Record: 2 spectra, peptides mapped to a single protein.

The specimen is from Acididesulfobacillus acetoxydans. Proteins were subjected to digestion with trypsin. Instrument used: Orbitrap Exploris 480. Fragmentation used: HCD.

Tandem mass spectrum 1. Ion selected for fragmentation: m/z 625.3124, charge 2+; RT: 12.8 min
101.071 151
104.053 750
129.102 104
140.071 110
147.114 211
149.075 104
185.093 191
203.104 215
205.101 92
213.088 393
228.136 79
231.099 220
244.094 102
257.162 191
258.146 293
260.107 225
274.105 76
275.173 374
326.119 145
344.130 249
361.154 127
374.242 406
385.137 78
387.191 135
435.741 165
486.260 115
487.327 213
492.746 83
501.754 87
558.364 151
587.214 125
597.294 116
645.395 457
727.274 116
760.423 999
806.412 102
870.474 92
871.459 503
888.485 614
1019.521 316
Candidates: {"ETMQDSALVQK": "secure, 99%"}
Peaks accounted for:
- Imm-Q, 101.071
- Imm-M, 104.053
- y1-H2O, 129.102
- y1, 147.114
- a2, 203.104
- b2-H2O, 213.088
- int(VQ), 228.136
- b2, 231.099
- int(QD), 244.094
- y2-H2O, 257.162
- y2-NH3, 258.146
- int(MQ), 260.107
- int(DSA), 274.105
- y2, 275.173
- b3-H2O, 344.130
- int(TMQ), 361.154
- y3, 374.242
- int(DSAL), 387.191
- y8-H2O++, 435.741
- y4, 487.327
- y9-NH3++, 501.754
- y5, 558.364
- b5-H2O, 587.214
- y6, 645.395
- y7, 760.423
- y8-H2O, 870.474
- y8-NH3, 871.459
- y8, 888.485
- y9, 1019.521

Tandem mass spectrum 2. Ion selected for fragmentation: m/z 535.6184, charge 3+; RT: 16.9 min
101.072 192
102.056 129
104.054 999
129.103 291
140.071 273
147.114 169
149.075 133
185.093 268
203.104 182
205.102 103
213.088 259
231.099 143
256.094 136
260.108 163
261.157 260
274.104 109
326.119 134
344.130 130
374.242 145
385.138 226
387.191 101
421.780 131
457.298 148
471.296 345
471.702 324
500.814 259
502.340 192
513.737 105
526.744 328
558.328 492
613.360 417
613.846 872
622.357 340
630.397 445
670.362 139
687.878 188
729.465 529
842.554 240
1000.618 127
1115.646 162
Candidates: {"ETMQDSALVQKINK": "secure, 99%"}
Peaks accounted for:
- Imm-Q, 101.072
- a1, 102.056
- Imm-M, 104.054
- y1-H2O, 129.103
- y1, 147.114
- a2, 203.104
- b2-H2O, 213.088
- b2, 231.099
- int(DSA-H2O), 256.094
- int(MQ), 260.108
- y2, 261.157
- int(DSA), 274.104
- b3-H2O, 344.130
- y3, 374.242
- int(DSAL), 387.191
- y7++, 421.780
- y8++, 457.298
- y9++, 500.814
- y4, 502.340
- y10++, 558.328
- y11-NH3++, 613.846
- y11++, 622.357
- y5, 630.397
- y12++, 687.878
- y6, 729.465
- y7, 842.554
- y9, 1000.618
- y10, 1115.646

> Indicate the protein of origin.
Chaperone protein HtpG (htpG, A0A8S0XBU3).

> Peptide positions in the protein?
ETMQDSALVQK (324-334), ETMQDSALVQKINK (324-337).

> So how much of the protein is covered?
2% (14 of 615 residues).